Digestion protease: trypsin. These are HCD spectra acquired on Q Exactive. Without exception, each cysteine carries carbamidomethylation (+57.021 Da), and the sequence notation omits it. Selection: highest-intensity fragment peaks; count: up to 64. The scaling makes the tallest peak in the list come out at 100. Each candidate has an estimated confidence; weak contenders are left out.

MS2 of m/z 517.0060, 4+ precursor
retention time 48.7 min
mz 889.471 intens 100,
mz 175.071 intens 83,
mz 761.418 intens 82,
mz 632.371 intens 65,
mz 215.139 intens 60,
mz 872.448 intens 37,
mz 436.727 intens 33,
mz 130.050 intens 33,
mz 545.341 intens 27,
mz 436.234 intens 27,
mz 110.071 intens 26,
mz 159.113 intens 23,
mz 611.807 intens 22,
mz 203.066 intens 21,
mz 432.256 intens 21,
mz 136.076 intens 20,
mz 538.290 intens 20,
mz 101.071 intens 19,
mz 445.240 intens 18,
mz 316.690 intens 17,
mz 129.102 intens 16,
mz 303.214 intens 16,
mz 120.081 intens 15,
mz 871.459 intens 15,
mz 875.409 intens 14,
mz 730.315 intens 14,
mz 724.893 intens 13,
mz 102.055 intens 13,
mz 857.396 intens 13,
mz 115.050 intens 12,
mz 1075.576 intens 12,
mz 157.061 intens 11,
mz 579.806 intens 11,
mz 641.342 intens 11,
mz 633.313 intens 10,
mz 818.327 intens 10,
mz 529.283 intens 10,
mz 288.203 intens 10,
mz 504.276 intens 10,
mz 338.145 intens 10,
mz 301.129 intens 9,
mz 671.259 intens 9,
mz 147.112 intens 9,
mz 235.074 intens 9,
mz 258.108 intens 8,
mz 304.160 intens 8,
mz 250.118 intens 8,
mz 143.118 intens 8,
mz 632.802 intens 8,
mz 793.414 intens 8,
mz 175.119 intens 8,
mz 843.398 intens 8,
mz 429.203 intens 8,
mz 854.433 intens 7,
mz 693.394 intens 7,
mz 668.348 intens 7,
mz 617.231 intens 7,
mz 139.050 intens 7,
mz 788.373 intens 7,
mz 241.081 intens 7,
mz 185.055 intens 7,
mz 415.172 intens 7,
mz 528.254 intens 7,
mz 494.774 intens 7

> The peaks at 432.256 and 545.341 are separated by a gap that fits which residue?
Observed difference: 113.085. Matching residue: leucine or isoleucine (L/I). Residue mass: 113.084.

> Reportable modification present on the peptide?
Affirmative: oxidation on M8.

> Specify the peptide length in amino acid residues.
It contains 17 residues.

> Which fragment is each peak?
147.112  y1 +K
303.214  y2 +R
432.256  y3 +E
545.341  y4 +L
632.371  y5 +S
316.690  y5(2+)
761.418  y6 +E
889.471  y7 +Q
445.240  y7(2+)
494.774  y8(2+) +V
1075.576  y9 +S
538.290  y9(2+)
611.807  y10(2+) +M[Oxidation]
668.348  y11(2+) +L
724.893  y12(2+) +L
793.414  y13(2+) +H
529.283  y13(3+)
203.066  b2 +DS
617.231  b5 +NYH
730.315  b6 +L
843.398  b7 +L
129.102  y1-H2O
871.459  y7-H2O
872.448  y7-NH3
436.234  y7-H2O(2+)
436.727  y7-NH3(2+)
579.806  y10-CH4SO(2+)
185.055  b2-H2O
175.071  a2
235.074  int M[Oxidation]S
258.108  int QE
301.129  int YH
415.172  int NYH
528.254  int NYHL
101.071  immonium Q
102.055  immonium E
110.071  immonium H
136.076  immonium Y

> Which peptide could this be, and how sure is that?
DSNYHLLM[Oxidation]SVQESLERK
Conf.: 0.99